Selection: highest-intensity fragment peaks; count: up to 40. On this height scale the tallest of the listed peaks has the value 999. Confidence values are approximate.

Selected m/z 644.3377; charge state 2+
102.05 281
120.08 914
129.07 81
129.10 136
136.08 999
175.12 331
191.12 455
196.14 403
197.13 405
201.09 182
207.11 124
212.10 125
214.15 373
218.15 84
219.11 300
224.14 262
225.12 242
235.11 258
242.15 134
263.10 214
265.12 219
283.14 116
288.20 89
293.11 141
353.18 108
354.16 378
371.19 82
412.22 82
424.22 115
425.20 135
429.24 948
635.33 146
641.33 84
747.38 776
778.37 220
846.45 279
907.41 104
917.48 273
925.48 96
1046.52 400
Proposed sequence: QLEAVGC(cam)ELIR
Conf.: almost certain, 99%
Mass error: -3.4 ppm; Intensity explained: 40%; Bond coverage: 6 of 10
Peak assignments: 102.05 = imm(E), 175.12 = y(1), 214.15 = a(2), 224.14 = b(2)-H2O, 225.12 = b(2)-NH3, 242.15 = b(2), 288.20 = y(2), 353.18 = b(3)-H2O, 354.16 = b(3)-NH3, 371.19 = b(3), 424.22 = b(4)-H2O, 425.20 = b(4)-NH3, 635.33 = precursor-H2O++, 747.38 = y(6), 846.45 = y(7), 917.48 = y(8), 1046.52 = y(9)

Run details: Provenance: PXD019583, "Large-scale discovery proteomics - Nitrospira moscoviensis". Species sampled: Nitrospira moscoviensis. Conditions of this sample: run type: fraction series; strain: M-1; genome: NZ_CP011801.1; material: cells; medium: NOB mineral salts medium with nitrite; setting: membrane bioreactor, steady state; extract: soluble protein fraction, high pH reversed-phase fractionated; fraction: high pH fraction 3. Digestion: trypsin. Measured on Q Exactive.